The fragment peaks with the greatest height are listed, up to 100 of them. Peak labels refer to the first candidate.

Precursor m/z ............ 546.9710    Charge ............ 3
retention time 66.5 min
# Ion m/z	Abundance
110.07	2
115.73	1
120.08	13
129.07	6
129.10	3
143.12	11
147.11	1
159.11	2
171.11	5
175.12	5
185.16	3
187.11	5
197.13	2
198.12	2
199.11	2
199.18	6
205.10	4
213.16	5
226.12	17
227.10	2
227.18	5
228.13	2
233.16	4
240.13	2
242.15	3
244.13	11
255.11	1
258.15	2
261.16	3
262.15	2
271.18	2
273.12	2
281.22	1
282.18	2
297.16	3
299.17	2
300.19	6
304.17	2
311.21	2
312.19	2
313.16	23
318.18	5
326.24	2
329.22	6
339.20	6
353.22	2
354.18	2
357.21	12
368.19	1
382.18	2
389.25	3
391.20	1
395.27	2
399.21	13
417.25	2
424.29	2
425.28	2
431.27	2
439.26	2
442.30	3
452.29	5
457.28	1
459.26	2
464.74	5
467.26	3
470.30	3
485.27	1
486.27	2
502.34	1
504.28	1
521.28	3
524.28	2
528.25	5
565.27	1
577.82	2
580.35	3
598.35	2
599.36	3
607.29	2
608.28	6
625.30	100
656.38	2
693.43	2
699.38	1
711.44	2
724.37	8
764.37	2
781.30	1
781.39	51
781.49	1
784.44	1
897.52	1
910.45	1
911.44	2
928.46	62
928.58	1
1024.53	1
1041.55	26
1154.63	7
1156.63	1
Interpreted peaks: 110.07 H immonium; 120.08 F immonium; 129.07 b2; 143.12 GI-CO internal; 159.11 SV-CO internal; 171.11 GI internal; 175.12 y1; 185.16 VL-CO internal; 187.11 SV internal; 197.13 VP internal; 199.11 PE-CO internal; 199.18 LL-CO internal; 205.10 FG internal; 213.16 VL internal; 226.12 GSV-H2O internal; 227.10 PE internal; 227.18 LL internal; 228.13 GIG internal; 233.16 LF-CO internal; 240.13 IGS-H2O internal; 242.15 b3; 244.13 GSV internal; 258.15 IGS internal; 261.16 LF internal; 262.15 y2; 271.18 a4; 282.18 SVL-H2O internal; 299.17 b4; 300.19 SVL internal; 304.17 FGV internal; 313.16 y5^2+; 318.18 LFG internal; 326.24 VLL internal; 354.18 y6-NH3^2+; 357.21 IGSV internal; 368.19 b5-H2O; 382.18 y3-NH3; 391.20 y7^2+; 399.21 y3; 417.25 LFGV internal; 431.27 LLFG internal; 457.28 a6; 464.74 y8^2+; 467.26 b6-H2O; 485.27 b6; 504.28 y14^3+; 521.28 y9^2+; 528.25 y4; 577.82 y10^2+; 580.35 b7-H2O; 598.35 b7; 607.29 y5-H2O; 608.28 y5-NH3; 625.30 y5; 693.43 b8-H2O; 699.38 y13^2+; 711.44 b8; 724.37 y6; 764.37 y7-NH3; 781.39 y7; 784.44 y15^2+; 897.52 b10-H2O; 910.45 y8-H2O; 911.44 y8-NH3; 928.46 y8; 1041.55 y9; 1154.63 y10
Best hit: AGIGSVLLFGVPEHSR
Probability: 99%
Modified residues: none
Formula: C74H119N21O21
Calculated monoisotopic mass: 1637.8889 Da
Error: +1.4 ppm
Organism: Dehalobacter restrictus
Order not shown by the fragments: S5-V6

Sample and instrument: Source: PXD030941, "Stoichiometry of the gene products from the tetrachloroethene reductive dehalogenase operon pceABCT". Material from Dehalobacter restrictus was analysed. Cleaved with trypsin. Run on Orbitrap Exploris 480, fragmented with HCD.